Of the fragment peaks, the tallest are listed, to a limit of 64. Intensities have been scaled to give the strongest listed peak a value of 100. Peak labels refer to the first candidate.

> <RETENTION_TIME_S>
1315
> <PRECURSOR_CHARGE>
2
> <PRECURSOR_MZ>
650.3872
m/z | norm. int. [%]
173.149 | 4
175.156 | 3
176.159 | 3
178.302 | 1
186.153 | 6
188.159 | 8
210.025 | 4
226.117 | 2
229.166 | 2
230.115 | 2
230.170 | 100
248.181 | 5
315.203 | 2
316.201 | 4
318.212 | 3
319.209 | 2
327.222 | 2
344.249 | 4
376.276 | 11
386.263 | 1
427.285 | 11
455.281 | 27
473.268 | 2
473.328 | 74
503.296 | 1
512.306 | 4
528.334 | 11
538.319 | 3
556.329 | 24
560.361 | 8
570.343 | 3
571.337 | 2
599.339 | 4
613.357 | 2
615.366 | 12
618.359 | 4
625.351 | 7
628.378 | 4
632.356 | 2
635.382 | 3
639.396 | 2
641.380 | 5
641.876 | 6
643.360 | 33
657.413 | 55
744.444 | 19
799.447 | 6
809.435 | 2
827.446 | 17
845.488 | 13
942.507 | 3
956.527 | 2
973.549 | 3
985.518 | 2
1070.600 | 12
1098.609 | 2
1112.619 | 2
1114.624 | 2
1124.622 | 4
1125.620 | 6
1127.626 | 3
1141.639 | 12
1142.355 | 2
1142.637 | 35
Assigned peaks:
- 376.28: y1 +K(+229.16)
- 473.33: y2 +P
- 560.36: y3 +S
- 657.41: y4 +P
- 744.44: y5 +S
- 845.49: y6 +T
- 973.55: y7 +Q
- 327.22: b1 +(+229.16)-P
- 455.28: b2 +Q
- 556.33: b3 +T
- 643.36: b4 +S
- 827.45: b6 +PS
- 639.40: y4-18
- 956.53: y7-17
- 538.32: b3-18
- 625.35: b4-18
- 809.44: b6-18
- 427.29: a2
- 528.33: a3
- 615.37: a4
- 799.45: a6
- 641.38: precursor-18^2
- 641.88: precursor-17^2
- 230.12: internal-QT
- 230.17: whole tag
Interpretation: (+229.16)-PQTSPSPK(+229.16) (0.99)
PTMs: a TMT 6/10/11-plex tag on the N-terminus and a TMT 6/10/11-plex tag on K8
Precursor error: -0.1 ppm
Matched intensity: 73%
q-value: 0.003
Precursor neutral mass: 1298.760 Da
Order taken from the database: none

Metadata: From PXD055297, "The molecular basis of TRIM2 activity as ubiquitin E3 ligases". The study's record names Homo sapiens and Mus musculus. Sample conditions: method: TMT isobaric labelling, high pH reversed-phase fractionation, nanoLC-MS/MS DDA; fraction: fraction 11. Protein digestion was performed with trypsin. Fragmentation technique: HCD.